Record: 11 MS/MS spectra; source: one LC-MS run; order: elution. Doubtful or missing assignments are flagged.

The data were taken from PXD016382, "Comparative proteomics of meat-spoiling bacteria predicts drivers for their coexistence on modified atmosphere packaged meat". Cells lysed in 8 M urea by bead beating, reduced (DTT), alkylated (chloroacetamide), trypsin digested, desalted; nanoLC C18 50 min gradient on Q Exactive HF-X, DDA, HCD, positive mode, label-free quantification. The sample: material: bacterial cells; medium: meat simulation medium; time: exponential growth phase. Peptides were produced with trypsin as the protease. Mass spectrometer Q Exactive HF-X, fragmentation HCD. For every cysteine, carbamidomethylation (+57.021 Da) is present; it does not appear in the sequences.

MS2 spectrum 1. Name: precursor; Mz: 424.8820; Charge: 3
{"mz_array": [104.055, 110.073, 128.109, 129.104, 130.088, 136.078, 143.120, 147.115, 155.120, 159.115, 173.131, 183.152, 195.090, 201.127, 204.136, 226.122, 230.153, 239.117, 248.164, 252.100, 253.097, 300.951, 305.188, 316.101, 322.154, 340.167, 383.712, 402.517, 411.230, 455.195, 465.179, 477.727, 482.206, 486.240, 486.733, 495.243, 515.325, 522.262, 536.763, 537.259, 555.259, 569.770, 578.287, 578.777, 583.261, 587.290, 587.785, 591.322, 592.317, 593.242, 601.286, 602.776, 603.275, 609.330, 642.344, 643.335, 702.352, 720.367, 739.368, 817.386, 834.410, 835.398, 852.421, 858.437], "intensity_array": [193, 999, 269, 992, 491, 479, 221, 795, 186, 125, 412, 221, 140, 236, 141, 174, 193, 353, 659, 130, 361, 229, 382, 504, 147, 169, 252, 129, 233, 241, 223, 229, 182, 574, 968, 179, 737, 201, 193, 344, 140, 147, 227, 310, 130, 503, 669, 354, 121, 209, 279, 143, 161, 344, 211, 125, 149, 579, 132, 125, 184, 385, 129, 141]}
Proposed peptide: no peptide assigned

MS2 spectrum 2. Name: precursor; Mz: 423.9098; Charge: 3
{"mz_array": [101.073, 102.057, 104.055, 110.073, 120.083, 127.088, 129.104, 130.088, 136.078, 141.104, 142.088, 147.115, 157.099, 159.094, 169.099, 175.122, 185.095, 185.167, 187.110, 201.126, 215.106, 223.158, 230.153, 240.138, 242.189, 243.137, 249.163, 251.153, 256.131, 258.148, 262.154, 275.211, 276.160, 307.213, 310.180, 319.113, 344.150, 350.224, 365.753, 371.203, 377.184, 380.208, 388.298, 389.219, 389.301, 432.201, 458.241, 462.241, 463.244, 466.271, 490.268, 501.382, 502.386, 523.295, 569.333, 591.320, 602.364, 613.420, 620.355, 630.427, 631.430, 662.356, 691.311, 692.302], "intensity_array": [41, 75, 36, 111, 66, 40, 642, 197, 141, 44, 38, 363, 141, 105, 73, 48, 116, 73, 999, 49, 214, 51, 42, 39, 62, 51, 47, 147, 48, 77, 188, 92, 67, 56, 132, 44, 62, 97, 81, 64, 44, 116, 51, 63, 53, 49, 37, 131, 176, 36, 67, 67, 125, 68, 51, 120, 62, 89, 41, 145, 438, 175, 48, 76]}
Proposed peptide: VLHIQS[-18.0106]SGGVYK
Confidence: long shot
Other contenders: VLHIQSS[-18.0106]GGVYK (long shot)
These differ only in where the modification sits.
Interpreted peaks (top candidate): 147.115 [y1], 310.180 [y2], 466.271 [y4], 523.295 [y5], 262.154 [y5^2], 350.224 [b3], 129.104 [y1-18], 130.088 [y1-17], 185.167 [a2], 101.073 [immonium Q], 110.073 [immonium H], 136.078 [immonium Y]

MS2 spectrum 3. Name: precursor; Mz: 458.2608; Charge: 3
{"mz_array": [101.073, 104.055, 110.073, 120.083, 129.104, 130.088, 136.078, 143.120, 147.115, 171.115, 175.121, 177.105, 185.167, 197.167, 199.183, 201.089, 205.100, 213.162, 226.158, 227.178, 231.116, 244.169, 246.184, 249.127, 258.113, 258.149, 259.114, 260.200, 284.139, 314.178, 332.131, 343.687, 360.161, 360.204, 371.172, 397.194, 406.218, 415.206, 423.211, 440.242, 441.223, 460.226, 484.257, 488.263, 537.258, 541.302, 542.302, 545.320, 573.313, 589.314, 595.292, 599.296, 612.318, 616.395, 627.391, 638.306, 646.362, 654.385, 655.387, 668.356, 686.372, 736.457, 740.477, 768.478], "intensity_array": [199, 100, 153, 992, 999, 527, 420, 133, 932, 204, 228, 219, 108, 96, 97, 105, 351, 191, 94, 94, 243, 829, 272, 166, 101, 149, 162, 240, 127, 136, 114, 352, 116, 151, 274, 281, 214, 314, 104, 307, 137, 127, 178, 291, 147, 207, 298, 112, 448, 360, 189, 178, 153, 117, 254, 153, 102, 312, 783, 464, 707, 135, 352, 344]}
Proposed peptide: KMAELLPTQANR picked at isotope +1
Confidence: near certain
Other contenders: -
Modifications: none | Matched intensity: 22% | Bond coverage: 8 of 11 | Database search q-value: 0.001 | Protein: P-type Cu(+) transporter (RAK27_17005, A0AAW9JU17) | Protein's organism: Carnobacterium maltaromaticum
Interpreted peaks: 175.121 [y1], 360.204 [y3], 488.263 [y4], 589.314 [y5], 686.372 [y6], 343.687 [y6^2], 460.226 [b4], 573.313 [b5], 542.302 [b10^2], 668.356 [y6-18], 545.320 [a5], 101.073 [immonium Q], 104.055 [immonium M]

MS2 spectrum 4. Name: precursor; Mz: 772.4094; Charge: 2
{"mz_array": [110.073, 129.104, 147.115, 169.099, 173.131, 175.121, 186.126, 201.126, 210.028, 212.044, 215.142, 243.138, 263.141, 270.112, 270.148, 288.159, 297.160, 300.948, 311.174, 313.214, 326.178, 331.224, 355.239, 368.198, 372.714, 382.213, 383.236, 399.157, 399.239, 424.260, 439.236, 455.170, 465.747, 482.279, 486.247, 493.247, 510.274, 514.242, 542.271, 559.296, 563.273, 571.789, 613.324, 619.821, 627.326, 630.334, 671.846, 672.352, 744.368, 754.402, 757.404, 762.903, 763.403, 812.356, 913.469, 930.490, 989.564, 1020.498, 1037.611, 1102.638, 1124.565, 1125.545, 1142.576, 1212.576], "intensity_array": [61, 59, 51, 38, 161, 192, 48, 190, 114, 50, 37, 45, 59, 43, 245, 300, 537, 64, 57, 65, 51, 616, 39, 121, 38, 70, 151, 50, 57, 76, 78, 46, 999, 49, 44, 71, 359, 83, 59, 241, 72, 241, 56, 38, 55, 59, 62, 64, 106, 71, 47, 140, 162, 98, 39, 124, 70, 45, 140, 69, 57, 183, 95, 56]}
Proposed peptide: SLSLPDGEAGIGDRR picked at isotope +1
Confidence: near certain
Other contenders: -
Modifications: none | Matched intensity: 57% | Bond coverage: 7 of 14 | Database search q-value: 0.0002 | Protein: P-type Ca(2+) transporter (RAK27_10050, A0AAW9K9P9) | Protein's organism: Carnobacterium maltaromaticum
Interpreted peaks: 175.121 [y1], 331.224 [y2], 372.714 [y7^2], 930.490 [y9], 465.747 [y9^2], 1142.576 [y11], 571.789 [y11^2], 671.846 [y13^2], 201.126 [b2], 288.159 [b3], 613.324 [b6], 313.214 [y2-18], 486.247 [y4-17], 913.469 [y9-17], 1124.565 [y11-18], 1125.545 [y11-17], 563.273 [y11-17^2], 619.821 [y12-17^2], 270.148 [b3-18], 383.236 [b4-18], 173.131 [a2], 762.903 [precursor-18^2], 270.112 [int(PDG)], 326.178 [int(LPD)], 399.157 [int(PDGE)], 672.352 [y13^2+i], 763.403 [precursor-18^2+i]

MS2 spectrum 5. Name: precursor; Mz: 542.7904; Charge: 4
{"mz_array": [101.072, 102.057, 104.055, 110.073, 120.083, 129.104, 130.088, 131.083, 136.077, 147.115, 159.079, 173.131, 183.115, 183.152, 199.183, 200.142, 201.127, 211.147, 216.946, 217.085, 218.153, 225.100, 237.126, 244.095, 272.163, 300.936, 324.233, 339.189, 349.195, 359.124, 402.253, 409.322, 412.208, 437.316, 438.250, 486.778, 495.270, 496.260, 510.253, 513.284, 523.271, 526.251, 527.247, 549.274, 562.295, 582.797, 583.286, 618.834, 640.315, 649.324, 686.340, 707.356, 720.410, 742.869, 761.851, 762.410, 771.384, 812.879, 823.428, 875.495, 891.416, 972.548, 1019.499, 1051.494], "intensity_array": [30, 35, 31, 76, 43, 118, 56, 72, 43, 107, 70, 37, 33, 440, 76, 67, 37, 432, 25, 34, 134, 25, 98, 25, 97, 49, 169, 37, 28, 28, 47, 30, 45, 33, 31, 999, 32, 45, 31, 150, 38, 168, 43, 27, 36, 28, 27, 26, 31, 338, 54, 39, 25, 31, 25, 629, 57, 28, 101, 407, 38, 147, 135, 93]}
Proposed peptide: KAGAGQIGAGTVHPPIECFEK picked at isotope +1
Confidence: very likely
Other contenders: -
Modifications: only the fixed ones | Matched intensity: 17% | Bond coverage: 7 of 20 | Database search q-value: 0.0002 | Protein: DUF1116 domain-containing protein (RAK27_04675, A0AAW9K2I0) | Protein's organism: Carnobacterium maltaromaticum
Interpreted peaks: 147.115 [y1], 1019.499 [y8], 510.253 [y8^2], 707.356 [y12^2], 742.869 [y13^2], 771.384 [y14^2], 200.142 [b2], 513.284 [b6], 129.104 [y1-18], 130.088 [y1-17], 183.115 [b2-17], 495.270 [b6-18], 496.260 [b6-17], 101.072 [immonium Q], 102.057 [immonium E], 110.073 [immonium H], 120.083 [immonium F]

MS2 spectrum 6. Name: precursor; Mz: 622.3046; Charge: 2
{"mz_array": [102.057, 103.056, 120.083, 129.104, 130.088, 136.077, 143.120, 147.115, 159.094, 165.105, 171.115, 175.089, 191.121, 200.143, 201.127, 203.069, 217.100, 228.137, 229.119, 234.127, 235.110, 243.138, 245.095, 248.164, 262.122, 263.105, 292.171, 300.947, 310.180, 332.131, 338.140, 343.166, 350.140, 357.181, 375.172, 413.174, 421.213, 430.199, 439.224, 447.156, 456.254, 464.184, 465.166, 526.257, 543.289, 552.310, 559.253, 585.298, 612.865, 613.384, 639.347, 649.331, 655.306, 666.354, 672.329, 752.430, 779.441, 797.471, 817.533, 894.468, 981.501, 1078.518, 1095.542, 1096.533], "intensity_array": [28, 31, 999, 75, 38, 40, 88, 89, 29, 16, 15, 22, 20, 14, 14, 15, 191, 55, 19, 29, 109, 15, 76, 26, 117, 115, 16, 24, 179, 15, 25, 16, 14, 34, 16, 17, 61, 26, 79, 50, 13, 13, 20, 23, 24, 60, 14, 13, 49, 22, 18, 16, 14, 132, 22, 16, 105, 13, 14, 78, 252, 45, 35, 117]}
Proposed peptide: FN[+0.9840]SDINLEYK
Confidence: near certain
Other contenders: -
Modifications: deamidation on N2 | Matched intensity: 76% | Bond coverage: 9 of 9 | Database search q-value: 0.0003
Interpreted peaks: 147.115 [y1], 310.180 [y2], 439.224 [y3], 552.310 [y4], 666.354 [y5], 779.441 [y6], 894.468 [y7], 981.501 [y8], 1096.533 [y9], 263.105 [b2], 350.140 [b3], 465.166 [b4], 129.104 [y1-18], 130.088 [y1-17], 292.171 [y2-18], 421.213 [y3-18], 649.331 [y5-17], 1078.518 [y9-18], 245.095 [b2-18], 332.131 [b3-18], 447.156 [b4-18], 235.110 [a2], 200.143 [int(IN-28)], 201.127 [int(DI-28)], 203.069 [int(N[+0.9840]S)], 228.137 [int(IN)], 229.119 [int(DI)], 243.138 [int(LE)], 343.166 [int(DIN)], 357.181 [int(NLE)], 430.199 [int(SDIN)], 456.254 [int(DINL)], 102.057 [immonium E], 120.083 [immonium F], 136.077 [immonium Y]

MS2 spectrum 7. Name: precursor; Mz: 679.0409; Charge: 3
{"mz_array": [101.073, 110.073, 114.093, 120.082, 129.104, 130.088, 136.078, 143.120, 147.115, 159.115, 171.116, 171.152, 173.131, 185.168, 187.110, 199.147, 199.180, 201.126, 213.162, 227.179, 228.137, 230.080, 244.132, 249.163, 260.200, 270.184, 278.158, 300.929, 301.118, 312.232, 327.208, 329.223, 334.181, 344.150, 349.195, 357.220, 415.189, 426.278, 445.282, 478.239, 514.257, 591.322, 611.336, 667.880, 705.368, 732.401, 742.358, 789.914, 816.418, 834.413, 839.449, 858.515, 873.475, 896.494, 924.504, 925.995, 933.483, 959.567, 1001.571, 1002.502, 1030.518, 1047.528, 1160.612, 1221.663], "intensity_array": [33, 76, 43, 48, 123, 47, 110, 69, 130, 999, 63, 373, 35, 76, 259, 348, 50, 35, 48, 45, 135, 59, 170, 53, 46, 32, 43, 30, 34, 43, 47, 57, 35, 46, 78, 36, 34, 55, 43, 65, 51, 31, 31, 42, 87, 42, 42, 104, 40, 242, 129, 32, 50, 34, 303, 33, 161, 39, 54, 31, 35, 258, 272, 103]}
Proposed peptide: SVGLVDEIGYKEDAINALK picked at isotope +1
Confidence: near certain
Other contenders: -
Modifications: none | Matched intensity: 54% | Bond coverage: 12 of 18 | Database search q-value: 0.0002 | Protein: Signal peptide peptidase SppA (sppA, A0AAW9K6V7) | Protein's organism: Carnobacterium maltaromaticum
Interpreted peaks: 147.115 [y1], 260.200 [y2], 445.282 [y4], 873.475 [y8], 1001.571 [y9], 1221.663 [y11], 611.336 [y11^2], 667.880 [y12^2], 732.401 [y13^2], 789.914 [y14^2], 839.449 [y15^2], 924.504 [y17^2], 187.110 [b2], 244.132 [b3], 357.220 [b4], 129.104 [y1-18], 130.088 [y1-17], 159.115 [a2], 329.223 [a4], 143.120 [int(GL-28)], 171.116 [int(GL)], 185.168 [int(LV-28)], 213.162 [int(LV)], 228.137 [int(IN)], 270.184 [int(VGL)], 334.181 [int(IGY)], 344.150 [int(VDE)], 415.189 [int(DEIG)], 478.239 [int(GYKE)], 136.078 [immonium Y]

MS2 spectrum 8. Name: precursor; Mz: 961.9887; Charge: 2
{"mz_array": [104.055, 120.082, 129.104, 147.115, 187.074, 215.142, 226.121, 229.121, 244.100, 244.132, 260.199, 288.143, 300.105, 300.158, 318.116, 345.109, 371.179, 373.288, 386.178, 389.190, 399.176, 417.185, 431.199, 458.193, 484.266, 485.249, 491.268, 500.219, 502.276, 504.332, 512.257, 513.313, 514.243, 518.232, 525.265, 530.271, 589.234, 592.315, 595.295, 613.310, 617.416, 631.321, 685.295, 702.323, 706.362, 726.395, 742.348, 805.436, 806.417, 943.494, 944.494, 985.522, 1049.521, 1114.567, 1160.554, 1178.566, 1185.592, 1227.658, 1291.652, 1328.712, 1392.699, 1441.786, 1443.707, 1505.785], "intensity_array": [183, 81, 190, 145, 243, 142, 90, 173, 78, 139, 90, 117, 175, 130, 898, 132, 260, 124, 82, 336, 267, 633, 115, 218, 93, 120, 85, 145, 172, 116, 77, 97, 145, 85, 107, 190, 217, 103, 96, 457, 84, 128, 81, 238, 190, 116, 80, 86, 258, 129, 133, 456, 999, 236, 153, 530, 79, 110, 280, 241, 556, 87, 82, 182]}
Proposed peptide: EGMVITIEPM[+15.9949]VNTGTWK picked at isotope +1
Confidence: near certain
Other contenders: -
Modifications: oxidation on M10 | Matched intensity: 67% | Bond coverage: 12 of 16 | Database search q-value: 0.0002
Interpreted peaks: 147.115 [y1], 491.268 [y4], 592.315 [y5], 706.362 [y6], 805.436 [y7], 1049.521 [y9], 525.265 [y9^2], 1178.566 [y10], 1291.652 [y11], 1392.699 [y12], 1505.785 [y13], 187.074 [b2], 318.116 [b3], 417.185 [b4], 530.271 [b5], 631.321 [b6], 129.104 [y1-18], 985.522 [y9-64], 1114.567 [y10-64], 1160.554 [y10-18], 1227.658 [y11-64], 1441.786 [y13-64], 300.105 [b3-18], 399.176 [b4-18], 512.257 [b5-18], 613.310 [b6-18], 726.395 [b7-18], 389.190 [a4], 502.276 [a5], 215.142 [int(IT)], 288.143 [int(GMV)], 104.055 [immonium M]

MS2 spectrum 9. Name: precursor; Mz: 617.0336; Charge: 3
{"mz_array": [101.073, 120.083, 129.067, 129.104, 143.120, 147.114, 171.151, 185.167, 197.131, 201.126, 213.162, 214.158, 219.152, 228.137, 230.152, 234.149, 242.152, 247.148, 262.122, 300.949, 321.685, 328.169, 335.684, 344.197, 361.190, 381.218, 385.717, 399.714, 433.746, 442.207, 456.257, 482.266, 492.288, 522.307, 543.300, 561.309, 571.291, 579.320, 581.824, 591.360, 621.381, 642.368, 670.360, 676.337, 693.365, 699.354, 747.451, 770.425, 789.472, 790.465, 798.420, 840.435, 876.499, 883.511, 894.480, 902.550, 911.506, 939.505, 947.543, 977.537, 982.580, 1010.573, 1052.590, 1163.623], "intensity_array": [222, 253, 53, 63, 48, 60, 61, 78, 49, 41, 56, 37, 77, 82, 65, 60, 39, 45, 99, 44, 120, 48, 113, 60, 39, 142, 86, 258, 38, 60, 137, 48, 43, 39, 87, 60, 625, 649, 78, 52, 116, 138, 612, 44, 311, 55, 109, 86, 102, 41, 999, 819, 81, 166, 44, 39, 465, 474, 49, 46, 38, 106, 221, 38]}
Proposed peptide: VVVSHVPAIAEGVVTLMK
Confidence: very likely
Other contenders: -
Modifications: none | Matched intensity: 9% | Bond coverage: 9 of 17 | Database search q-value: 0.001 | Protein: phosphoenolpyruvate--glycerone phosphotransferase (dhaM, A0AAW9K1T7) | Protein's organism: Carnobacterium maltaromaticum
Interpreted peaks: 147.114 [y1], 492.288 [y4], 591.360 [y5], 747.451 [y7], 876.499 [y8], 947.543 [y9], 522.307 [b5], 621.381 [b6], 789.472 [b8], 902.550 [b9], 129.104 [y1-18], 171.151 [a2]

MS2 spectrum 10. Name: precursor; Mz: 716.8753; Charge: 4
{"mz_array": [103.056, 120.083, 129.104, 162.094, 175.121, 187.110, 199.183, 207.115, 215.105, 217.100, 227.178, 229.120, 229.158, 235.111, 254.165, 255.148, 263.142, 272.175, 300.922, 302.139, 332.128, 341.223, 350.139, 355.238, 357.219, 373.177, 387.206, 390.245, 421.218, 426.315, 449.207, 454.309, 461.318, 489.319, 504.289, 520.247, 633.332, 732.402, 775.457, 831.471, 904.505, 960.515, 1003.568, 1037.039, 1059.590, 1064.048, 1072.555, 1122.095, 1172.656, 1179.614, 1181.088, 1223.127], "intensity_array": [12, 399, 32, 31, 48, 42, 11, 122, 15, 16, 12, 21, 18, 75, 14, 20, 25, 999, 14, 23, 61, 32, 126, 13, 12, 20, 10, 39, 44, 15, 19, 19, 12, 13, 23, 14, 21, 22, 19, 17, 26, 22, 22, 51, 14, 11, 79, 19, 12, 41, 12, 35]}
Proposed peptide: FSDVAGAEEEKQELVEVVEFLKDPR picked at isotope +1
Confidence: very likely
Other contenders: -
Modifications: none | Matched intensity: 75% | Bond coverage: 10 of 24
Interpreted peaks: 175.121 [y1], 272.175 [y2], 387.206 [y3], 775.457 [y6], 904.505 [y7], 1003.568 [y8], 235.111 [b2], 350.139 [b3], 449.207 [b4], 520.247 [b5], 254.165 [y2-18], 255.148 [y2-17], 217.100 [b2-18], 332.128 [b3-18], 207.115 [a2], 187.110 [int(DV-28)], 215.105 [int(DV)], 229.120 [int(VE)], 302.139 [int(SDV)], 357.219 [int(LKD)], 373.177 [int(SDVA)], 504.289 [int(FLKD)], 120.083 [immonium F]

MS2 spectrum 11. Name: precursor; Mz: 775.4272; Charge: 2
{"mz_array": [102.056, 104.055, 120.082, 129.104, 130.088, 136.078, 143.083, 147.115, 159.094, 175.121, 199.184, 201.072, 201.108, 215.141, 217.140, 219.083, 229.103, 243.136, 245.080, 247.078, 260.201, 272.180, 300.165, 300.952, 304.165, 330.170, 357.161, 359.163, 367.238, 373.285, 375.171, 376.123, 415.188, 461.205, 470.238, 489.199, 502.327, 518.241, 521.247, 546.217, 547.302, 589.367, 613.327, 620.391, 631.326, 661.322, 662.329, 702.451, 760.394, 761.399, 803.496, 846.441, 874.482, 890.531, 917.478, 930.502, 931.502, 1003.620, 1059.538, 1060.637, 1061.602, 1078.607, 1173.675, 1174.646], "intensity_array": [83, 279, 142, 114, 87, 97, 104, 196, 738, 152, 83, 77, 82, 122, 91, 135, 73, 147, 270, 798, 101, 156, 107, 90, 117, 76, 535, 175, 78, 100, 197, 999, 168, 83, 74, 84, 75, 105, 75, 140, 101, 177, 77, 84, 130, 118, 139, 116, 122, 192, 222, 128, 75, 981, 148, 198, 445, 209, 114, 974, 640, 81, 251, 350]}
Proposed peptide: MDELGISTLSELIK picked at isotope +1
Confidence: near certain
Other contenders: -
Modifications: none | Matched intensity: 48% | Bond coverage: 12 of 13 | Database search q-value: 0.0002 | Protein: Dihydroorotate dehydrogenase (pyrD, A0AAW9K2G5) | Protein's organism: Carnobacterium maltaromaticum
Interpreted peaks: 147.115 [y1], 260.201 [y2], 373.285 [y3], 502.327 [y4], 589.367 [y5], 702.451 [y6], 803.496 [y7], 890.531 [y8], 1003.620 [y9], 1060.637 [y10], 247.078 [b2], 376.123 [b3], 129.104 [y1-18], 130.088 [y1-17], 219.083 [a2], 215.141 [int(TL)], 243.136 [int(EL)], 245.080 [int(DE)], 330.170 [int(LSE)], 415.188 [int(DELG)], 102.056 [immonium E], 104.055 [immonium M]